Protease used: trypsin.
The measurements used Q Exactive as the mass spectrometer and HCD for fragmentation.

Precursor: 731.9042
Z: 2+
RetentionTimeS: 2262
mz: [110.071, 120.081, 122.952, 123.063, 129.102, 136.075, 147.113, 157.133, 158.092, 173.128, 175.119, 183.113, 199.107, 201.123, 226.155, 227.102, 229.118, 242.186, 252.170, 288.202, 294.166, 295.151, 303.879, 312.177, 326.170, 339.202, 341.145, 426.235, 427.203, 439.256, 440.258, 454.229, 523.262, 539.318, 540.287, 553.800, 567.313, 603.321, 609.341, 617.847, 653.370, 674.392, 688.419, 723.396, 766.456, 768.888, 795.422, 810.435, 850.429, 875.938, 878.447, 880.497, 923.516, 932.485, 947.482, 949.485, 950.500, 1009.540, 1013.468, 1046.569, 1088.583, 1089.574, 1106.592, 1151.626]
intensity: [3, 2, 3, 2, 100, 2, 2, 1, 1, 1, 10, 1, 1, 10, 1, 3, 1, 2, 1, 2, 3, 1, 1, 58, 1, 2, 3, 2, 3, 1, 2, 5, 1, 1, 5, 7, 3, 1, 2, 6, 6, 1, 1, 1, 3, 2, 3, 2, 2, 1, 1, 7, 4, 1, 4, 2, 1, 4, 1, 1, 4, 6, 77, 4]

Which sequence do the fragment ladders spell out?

Neutral mass 1461.794 Da (precursor m/z 731.9042, 2+).

y ladder, starting at 19.018 for water plus a proton, read from the C-terminus:
y1 175.119: +156.101 = R
y2 312.177: +137.058 = H
y3 427.203: +115.026 = D
y4 540.287: +113.084 = L/I
y5 653.370: +113.083 = L/I
y6 766.456: +113.086 = L/I
y7 880.497: +114.041 = N
y8 1009.540: +129.043 = E
y9 1106.592: +97.052 = P
End of the y ladder to MH+: 356.21 = residues left unassigned

In the b series, reading runs from the N-terminus and begins at a proton (1.007):
b2 229.118: +228.111 = a gap, perhaps D + L/I, or E + V, or M + P
b? 810.435: +581.317 = residues left unassigned
b? 923.516: +113.081 = L/I
b? 1151.626: +228.110 = a gap, perhaps D + L/I, or E + V, or M + P
Remaining mass between the last b ion and MH+ - H2O: 293.16 = a gap, perhaps H + R

From b 229.118, y 1106.592 and the neutral mass: 128.10 = K

What the steps support is (228.111 Da)KPENLLLDHR; they leave the rest open. Read L as L or I.

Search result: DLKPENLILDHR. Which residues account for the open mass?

DL weighs 228.111, for the gap of 228.111.
Whole peptide: calculated 1461.794 Da, measured 1461.794.

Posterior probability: 99%
Assignments: immonium H = 110.071 | y1-NH3 = 158.092 | y1 = 175.119 | internal PE-CO = 199.107 | a2 = 201.123 | internal KP = 226.155 | internal PE = 227.102 | b2 = 229.118 | internal LK = 242.186 | y2-H2O = 294.166 | y2-NH3 = 295.151 | y2 = 312.177 | b3-H2O = 339.202 | internal PEN = 341.145 | y3 = 427.203 | internal PENL = 454.229 | y4-NH3 = 523.262 | y4 = 540.287 | y9++ = 553.800 | b10-H2O++ = 567.313 | y10++ = 617.847 | y5 = 653.370 | y11++ = 674.392 | precursor-NH3++ = 723.396 | y6 = 766.456 | b7 = 810.435 | y7 = 880.497 | b8 = 923.516 | y8 = 1009.540 | y9-H2O = 1088.583 | y9-NH3 = 1089.574 | y9 = 1106.592 | b10 = 1151.626